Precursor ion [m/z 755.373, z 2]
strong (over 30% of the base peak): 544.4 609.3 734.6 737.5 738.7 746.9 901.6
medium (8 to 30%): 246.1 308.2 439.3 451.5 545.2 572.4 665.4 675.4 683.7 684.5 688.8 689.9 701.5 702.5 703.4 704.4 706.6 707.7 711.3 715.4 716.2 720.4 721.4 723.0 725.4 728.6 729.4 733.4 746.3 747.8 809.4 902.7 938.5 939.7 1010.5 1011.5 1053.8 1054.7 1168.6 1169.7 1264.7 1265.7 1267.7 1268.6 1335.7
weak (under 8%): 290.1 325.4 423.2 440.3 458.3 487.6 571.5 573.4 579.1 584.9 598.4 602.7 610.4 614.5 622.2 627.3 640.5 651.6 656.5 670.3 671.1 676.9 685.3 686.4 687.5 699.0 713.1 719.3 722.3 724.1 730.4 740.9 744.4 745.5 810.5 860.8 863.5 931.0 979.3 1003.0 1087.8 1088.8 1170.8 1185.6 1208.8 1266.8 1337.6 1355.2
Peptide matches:
1) GIHDADAEARVEAR [98%]
Formula: C61H100N22O23
Calculated mass: 1508.7332 Da
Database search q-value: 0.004
Taxon: Mus musculus
Stretches of unproven order: G1-H3, A5-D6, A7-E8, A9-E12
Fragment ions:
y10++ 544.4
y8 901.6
b6 609.3
b12 1264.7
y6 701.5
y8++ 451.5
b12 isotope 1265.7
prec-H2O++ 746.3
y8 isotope 902.7
y2 246.1
b8 809.4
b13 1335.7
b3 308.2
y6 isotope 702.5
y10 1087.8
b6 isotope 610.4
y11-NH3 1185.6
b8 isotope 810.5
b3-H2O 290.1
b4 423.2
y10 isotope 1088.8

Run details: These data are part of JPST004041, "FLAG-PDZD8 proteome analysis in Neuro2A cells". The analysed material came from Mus musculus. Recorded for this sample: strain: Neuro2A; material: cells; extract: anti-FLAG immunoprecipitate, SDS-PAGE. Proteolysis: trypsin. The measurements were made on LTQ Orbitrap. Expect fragment mass errors of up to 0.5 m/z.